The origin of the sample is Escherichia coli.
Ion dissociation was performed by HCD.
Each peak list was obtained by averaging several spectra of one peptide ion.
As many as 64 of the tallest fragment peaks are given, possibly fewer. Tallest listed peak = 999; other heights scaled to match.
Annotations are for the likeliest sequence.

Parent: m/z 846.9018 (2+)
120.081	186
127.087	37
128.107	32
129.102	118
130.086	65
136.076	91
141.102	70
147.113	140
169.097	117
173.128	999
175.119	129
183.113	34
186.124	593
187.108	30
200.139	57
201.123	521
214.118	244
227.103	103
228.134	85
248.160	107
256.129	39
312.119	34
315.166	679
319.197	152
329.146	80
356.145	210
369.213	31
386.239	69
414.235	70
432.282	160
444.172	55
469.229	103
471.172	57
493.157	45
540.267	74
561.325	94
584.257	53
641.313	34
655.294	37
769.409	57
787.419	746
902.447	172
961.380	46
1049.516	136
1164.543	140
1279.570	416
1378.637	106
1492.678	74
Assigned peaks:
147.113: y(1)
248.160: y(2)
319.197: y(3)
432.282: y(4)
561.325: y(5)
787.419: y(7)
902.447: y(8)
1049.516: y(9)
1164.543: y(10)
1279.570: y(11)
1378.637: y(12)
1492.678: y(13)
201.123: b(2)
315.166: b(3)
414.235: b(4)
129.102: y(1)-H2O
130.086: y(1)-NH3
769.409: y(7)-H2O
183.113: b(2)-H2O
173.128: a(2)
386.239: a(4)
186.124: int(NV-CO)
200.139: int(IN-CO)
214.118: int(NV)
227.103: int(PE)
228.134: int(IN)
329.146: int(NVD)
356.145: int(PEE)
444.172: int(NVDD)
469.229: int(PEEL)
471.172: int(DPEE)
493.157: int(DDFD)
540.267: int(PEELA)
641.313: int(PEELAT)
120.081: Imm-F
Sequence: SINVDDFDPEELATK (prob. 99%)
PTMs: none
Formula: C73H113N17O29
Calculated mass: 1691.7890 Da
Protein: Acyl-coenzyme A dehydrogenase (fadE, Q47146)
Organism: Escherichia coli